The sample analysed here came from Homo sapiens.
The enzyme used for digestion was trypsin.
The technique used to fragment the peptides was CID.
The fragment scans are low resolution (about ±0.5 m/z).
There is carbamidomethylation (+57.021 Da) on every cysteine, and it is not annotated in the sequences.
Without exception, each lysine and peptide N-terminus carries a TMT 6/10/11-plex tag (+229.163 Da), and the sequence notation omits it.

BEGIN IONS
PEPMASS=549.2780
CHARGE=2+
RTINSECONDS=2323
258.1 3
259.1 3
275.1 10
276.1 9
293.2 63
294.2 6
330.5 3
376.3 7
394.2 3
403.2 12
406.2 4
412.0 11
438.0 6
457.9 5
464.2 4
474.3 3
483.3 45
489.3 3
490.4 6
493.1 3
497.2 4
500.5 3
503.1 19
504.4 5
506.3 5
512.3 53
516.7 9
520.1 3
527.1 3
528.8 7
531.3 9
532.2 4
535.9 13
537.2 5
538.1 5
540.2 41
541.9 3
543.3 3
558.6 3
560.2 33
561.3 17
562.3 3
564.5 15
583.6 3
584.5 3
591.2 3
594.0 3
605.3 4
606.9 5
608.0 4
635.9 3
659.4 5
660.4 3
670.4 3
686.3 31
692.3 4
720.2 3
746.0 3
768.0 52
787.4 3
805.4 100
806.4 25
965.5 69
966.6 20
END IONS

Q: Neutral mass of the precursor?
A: From (m/z − 1.00728) × 2 we get 1096.541 Da.

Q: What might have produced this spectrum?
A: LFDSICN
Probability: 98%

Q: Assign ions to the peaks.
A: y2 at 293.2; y3 at 406.2; y4 at 493.1; b2 at 490.4; b3 at 605.3; b4 at 692.3; b5 at 805.4; b6 at 965.5; y2-18 at 275.1; b5-18 at 787.4; prec-18(2+) at 540.2; b5 isotope at 806.4; b6 isotope at 966.6

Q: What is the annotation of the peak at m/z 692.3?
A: m/z 692.3 is identified as b4, representing the first 4 residues (LFDS), charge 1+.

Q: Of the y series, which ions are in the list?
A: y2, y3 and y4.

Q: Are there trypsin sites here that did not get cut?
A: Zero.

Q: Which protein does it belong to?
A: Guanine nucleotide-binding protein G(i) subunit alpha-3 (GNAI3, P08754), residues 249 to 255; the same sequence is also encoded elsewhere (other genes: 4).